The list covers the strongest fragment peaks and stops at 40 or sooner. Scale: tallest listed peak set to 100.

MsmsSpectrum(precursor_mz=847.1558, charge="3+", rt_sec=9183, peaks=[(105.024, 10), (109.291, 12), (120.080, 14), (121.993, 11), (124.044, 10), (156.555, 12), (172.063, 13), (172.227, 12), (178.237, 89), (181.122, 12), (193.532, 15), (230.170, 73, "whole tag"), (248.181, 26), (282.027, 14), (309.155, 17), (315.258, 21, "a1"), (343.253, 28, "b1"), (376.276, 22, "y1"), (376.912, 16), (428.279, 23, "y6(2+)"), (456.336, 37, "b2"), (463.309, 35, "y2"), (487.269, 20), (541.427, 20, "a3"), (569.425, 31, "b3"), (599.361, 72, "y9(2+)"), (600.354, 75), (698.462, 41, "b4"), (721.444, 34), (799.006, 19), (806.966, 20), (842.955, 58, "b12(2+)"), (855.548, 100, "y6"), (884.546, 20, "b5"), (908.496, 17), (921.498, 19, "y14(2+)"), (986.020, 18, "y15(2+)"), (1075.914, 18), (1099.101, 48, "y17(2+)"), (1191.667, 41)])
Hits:
* [TMT6plex]-ILIEWLETDARDPPVVSK[TMT6plex] | 99%
Formula: C111[13C]8H193N25[15N]2O33 | Precursor mass error: -0.3 ppm | Cleavages seen: 9 of 17 | Organism: Felis catus | Measured neutral mass: 2538.446 Da

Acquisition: The biological source of the sample is Felis catus. Experimental condition: material: kidney cortex. Digested with trypsin. Mass spectrometer: Orbitrap Fusion Lumos.